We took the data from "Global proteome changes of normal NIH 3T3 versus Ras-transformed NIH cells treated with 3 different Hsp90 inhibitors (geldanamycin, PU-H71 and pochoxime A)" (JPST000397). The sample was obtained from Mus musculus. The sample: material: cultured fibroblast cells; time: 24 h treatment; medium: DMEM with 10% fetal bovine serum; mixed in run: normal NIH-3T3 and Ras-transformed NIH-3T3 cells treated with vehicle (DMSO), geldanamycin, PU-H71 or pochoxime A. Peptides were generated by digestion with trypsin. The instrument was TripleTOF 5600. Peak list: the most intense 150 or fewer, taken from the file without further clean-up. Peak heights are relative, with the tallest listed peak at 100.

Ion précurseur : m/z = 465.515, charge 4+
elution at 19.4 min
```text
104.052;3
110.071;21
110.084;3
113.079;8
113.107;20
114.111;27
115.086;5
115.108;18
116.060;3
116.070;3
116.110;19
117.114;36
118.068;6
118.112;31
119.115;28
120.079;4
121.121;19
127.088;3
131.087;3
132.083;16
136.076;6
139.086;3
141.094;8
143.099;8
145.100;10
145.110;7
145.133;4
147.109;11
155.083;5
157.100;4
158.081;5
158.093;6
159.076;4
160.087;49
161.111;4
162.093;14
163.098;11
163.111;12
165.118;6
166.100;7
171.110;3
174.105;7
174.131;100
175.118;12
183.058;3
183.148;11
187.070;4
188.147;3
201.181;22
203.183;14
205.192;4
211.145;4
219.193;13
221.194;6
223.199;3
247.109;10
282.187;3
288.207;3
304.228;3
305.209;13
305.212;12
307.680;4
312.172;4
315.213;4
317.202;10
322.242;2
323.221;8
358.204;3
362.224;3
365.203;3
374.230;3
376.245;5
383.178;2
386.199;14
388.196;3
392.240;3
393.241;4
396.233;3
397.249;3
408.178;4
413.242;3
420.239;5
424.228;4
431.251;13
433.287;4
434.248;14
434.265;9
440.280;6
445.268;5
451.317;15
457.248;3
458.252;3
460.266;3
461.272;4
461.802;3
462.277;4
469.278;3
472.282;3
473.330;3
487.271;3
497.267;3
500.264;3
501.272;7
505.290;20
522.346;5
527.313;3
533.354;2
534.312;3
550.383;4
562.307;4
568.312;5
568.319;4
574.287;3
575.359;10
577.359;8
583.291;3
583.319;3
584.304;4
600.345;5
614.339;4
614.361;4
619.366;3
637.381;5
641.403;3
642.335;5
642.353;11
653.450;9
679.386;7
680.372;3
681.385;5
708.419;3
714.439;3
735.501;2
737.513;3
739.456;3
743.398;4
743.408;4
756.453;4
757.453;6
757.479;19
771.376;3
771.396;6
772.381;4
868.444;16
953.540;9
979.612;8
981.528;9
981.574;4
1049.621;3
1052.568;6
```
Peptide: (itraq8)-EAHEPLAVADAK(itraq8) (confident)
Molecular formula: C68[13C]14H135N21[15N]2O25
Bond coverage: 9 of 11
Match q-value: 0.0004
Species: Mus musculus
Observed mass: 1858.031 Da
Order taken from the database: E1-A2, D10-A11
Ion assignments: 117.11 reporter ion, 118.11 reporter ion, 119.12 reporter ion, 114.11 reporter ion, 110.07 immonium H, 505.29 b2, 113.11 reporter ion, 116.11 reporter ion, 121.12 reporter ion, 115.11 reporter ion, 868.44 b5, 451.32 y1, 386.20 b4(2+), 431.25 y6-NH3(2+), 305.21 whole tag, 642.35 b3, 981.53 b6, 771.40 b4, 1052.57 b7, 600.35 y9-H2O(2+), 637.38 y3, 743.40 a4, 614.36 a3, 708.42 y4, 619.37 y3-H2O